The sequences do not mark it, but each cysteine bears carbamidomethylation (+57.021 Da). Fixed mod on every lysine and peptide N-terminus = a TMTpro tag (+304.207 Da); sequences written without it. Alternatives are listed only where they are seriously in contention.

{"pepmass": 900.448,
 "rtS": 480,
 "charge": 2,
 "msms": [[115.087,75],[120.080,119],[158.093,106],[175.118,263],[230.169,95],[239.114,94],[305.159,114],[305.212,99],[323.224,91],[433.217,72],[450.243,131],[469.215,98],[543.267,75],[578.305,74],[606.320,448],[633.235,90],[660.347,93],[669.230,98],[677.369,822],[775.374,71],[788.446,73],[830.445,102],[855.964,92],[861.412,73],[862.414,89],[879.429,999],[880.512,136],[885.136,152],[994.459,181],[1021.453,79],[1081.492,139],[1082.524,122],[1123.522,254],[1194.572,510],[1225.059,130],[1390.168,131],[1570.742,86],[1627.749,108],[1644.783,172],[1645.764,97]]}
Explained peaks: 175.118 -> y1, 450.243 -> y3, 578.305 -> y4, 677.369 -> y5, 879.429 -> y7, 994.459 -> y8, 1081.492 -> y9, 1194.572 -> y10, 606.320 -> b2, 1123.522 -> b7, 158.093 -> y1-NH3, 305.159 -> y2-NH3, 433.217 -> y3-NH3, 660.347 -> y5-NH3, 775.374 -> y6-NH3, 861.412 -> y7-H2O, 862.414 -> y7-NH3, 120.080 -> Imm-F, 305.212 -> cleaved tag
Interpretation: WDISDSDVQQFR 0.99
PTMs: only the fixed ones
Theoretical neutral mass: 1798.8811 Da
Explained intensity: 68%
Bonds covered: 8 of 11
Protein: Collagen alpha-1(XIV) chain (COL14A1, Q05707)
Protein's organism: Homo sapiens
Residues whose order the peaks leave open: W1-D2, S6-D7, Q10-F11

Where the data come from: Sample source (organism): Homo sapiens. Sample details: run type: fraction series; material: spinal cord tissue; extract: high-pH reversed-phase peptide fraction; fraction: 58. Proteins were cut into peptides with trypsin. Instrument: Orbitrap Astral (fragmentation by HCD).